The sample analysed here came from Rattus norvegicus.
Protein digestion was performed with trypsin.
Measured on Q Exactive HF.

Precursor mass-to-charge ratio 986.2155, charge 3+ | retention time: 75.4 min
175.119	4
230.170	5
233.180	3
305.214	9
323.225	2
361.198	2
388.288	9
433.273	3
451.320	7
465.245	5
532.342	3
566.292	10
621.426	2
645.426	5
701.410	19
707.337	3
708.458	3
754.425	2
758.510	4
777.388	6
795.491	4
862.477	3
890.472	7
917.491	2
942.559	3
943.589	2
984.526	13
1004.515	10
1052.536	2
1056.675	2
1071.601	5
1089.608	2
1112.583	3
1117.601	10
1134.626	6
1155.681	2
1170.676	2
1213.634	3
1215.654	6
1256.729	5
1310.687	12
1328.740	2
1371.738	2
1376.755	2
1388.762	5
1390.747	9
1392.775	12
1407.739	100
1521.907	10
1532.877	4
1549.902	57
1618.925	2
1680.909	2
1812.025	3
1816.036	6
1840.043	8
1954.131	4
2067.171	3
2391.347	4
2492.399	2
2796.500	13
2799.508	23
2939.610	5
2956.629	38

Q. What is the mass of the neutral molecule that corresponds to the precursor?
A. Mass (neutral) 2955.625 Da, computed as (m/z − 1.00728) × 3.

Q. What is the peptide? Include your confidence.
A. [TMTpro]-C[Carbamidomethyl]TPNINLK[TMTpro]PPTQPADQLVWR
Estimated probability: 0.99

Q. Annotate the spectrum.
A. 175.119 (y1); 361.198 (y2); 701.410 (y5); 984.526 (y8); 1112.583 (y9); 1213.634 (y10); 1310.687 (y11); 1407.739 (y12); 1840.043 (y13); 2067.171 (y15); 2391.347 (y18); 2492.399 (y19); 465.245 (b1); 566.292 (b2); 777.388 (b4); 890.472 (b5); 1004.515 (b6); 1117.601 (b7); 1549.902 (b8); 1532.877 (b8-NH3); 862.477 (a5); 1089.608 (a7); 1521.907 (a8); 2956.629 (parent); 305.214 (cleaved tag)

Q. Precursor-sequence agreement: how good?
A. Using the theoretical m/z of 986.2156, one obtains an error of -0.1 ppm.

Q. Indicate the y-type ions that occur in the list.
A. y1, y2, y5, y8, y9, y10, y11, y12, y13, y15, y18 and y19.

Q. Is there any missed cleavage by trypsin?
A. No.